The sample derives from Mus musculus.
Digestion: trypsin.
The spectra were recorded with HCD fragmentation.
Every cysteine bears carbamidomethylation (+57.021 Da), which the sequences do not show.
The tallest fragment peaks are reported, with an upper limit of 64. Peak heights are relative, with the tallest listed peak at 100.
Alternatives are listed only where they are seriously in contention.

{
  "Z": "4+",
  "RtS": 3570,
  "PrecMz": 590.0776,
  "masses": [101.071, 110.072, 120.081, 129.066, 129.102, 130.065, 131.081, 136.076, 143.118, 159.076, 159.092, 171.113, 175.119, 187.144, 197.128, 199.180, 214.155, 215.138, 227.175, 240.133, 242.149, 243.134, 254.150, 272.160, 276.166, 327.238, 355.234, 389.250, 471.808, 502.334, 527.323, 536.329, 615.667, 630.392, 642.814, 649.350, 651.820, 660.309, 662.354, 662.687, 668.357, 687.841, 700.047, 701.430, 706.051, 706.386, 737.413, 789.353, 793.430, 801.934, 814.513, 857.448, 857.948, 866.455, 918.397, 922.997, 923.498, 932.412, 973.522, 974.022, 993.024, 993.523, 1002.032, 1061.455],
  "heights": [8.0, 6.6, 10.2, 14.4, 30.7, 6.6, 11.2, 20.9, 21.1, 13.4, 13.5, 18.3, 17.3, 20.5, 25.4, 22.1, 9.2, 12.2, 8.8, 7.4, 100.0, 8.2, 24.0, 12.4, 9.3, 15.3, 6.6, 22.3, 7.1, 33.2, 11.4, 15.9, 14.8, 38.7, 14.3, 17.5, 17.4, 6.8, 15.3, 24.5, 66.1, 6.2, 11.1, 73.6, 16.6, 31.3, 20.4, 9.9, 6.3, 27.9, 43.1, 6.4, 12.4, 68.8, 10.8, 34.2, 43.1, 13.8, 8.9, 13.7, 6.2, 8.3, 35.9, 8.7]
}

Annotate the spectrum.
a2 at 101.071, b2 at 129.066, int. GT-CO at 131.081, int. GL-CO at 143.118, int. GT at 159.076, int. GL at 171.113, y1 at 175.119, int. TL-CO at 187.144, int. TL-H2O at 197.128, int. LL-CO at 199.180, a3 at 214.155, int. TL at 215.138, int. LL at 227.175, b3 at 242.149, int. LE at 243.134, int. LGT-H2O at 254.150, int. LGT at 272.160, y2 at 276.166, a4 at 327.238, b4 at 355.234, y3 at 389.250, y8^2+ at 471.808, y4 at 502.334, y9-H2O^2+ at 527.323, y9^2+ at 536.329, y15^3+ at 615.667, y5 at 630.392, y16^3+ at 649.350, y17^3+ at 668.357, y6 at 701.430, y18^3+ at 706.051, y18^3+ 13C at 706.386, y12^2+ at 737.413, y13^2+ at 801.934, y7 at 814.513, y14-H2O^2+ at 857.448, y14-NH3^2+ at 857.948, y14^2+ at 866.455, y15^2+ at 922.997, y15^2+ 13C at 923.498, y16^2+ at 973.522, y16^2+ 13C at 974.022, y17-H2O^2+ at 993.024, y17-NH3^2+ at 993.523, y17^2+ at 1002.032

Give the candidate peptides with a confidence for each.
- AGLLGTLEEMRDEKLAQLITR, 99%

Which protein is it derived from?
Myosin-4 (Myh4, Q5SX39), residues 771 to 791.